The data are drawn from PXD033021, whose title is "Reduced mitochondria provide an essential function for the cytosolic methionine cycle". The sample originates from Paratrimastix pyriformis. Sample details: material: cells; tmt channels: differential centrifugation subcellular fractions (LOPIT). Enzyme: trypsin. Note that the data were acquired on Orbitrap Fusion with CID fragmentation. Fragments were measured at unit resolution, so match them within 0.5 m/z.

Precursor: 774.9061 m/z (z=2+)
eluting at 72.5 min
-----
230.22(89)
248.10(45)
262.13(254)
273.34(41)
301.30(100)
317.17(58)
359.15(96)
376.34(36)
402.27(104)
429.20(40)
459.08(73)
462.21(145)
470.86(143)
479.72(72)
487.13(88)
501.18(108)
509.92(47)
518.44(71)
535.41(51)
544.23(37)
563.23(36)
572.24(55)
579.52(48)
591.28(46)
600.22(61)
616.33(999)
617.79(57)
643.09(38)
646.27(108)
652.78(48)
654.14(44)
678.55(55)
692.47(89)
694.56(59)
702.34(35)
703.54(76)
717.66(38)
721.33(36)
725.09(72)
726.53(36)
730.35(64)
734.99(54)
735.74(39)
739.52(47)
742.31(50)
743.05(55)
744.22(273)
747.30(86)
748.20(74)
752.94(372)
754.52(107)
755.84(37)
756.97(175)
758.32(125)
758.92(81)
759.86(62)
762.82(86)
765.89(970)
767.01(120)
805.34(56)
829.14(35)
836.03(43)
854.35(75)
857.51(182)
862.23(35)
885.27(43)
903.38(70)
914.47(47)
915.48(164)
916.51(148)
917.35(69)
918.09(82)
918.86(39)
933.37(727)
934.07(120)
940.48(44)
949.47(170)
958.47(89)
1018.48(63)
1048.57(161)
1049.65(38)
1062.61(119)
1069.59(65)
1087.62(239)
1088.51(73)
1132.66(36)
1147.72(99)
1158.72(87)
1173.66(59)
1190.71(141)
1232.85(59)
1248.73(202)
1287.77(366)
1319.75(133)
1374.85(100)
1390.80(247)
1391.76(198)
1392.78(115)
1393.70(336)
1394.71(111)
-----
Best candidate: (+229.16)-ATVDQITEAESR (confidence 99%)
PTMs: a TMT 6/10/11-plex tag on the N-terminus
Error: -1.1 ppm
Cleavages seen: 11 of 11
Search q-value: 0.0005
Taxon: Paratrimastix pyriformis
Neutral mass: 1547.798 Da
Residues whose order the peaks leave open: none
Fragment ions: 262.13 y2, 462.21 y4, 591.28 y5, 692.47 y6, 805.34 y7, 933.37 y8, 1048.57 y9, 1147.72 y10, 1248.73 y11, 301.30 b1, 402.27 b2, 501.18 b3, 616.33 b4, 744.22 b5, 857.51 b6, 958.47 b7, 1087.62 b8, 1158.72 b9, 1287.77 b10, 1374.85 b11, 915.48 y8-H2O, 726.53 b5-H2O, 940.48 b7-H2O, 1069.59 b8-H2O, 273.34 a1, 765.89 precursor-H2O^2, 1049.65 y9 13C, 1088.51 b8 13C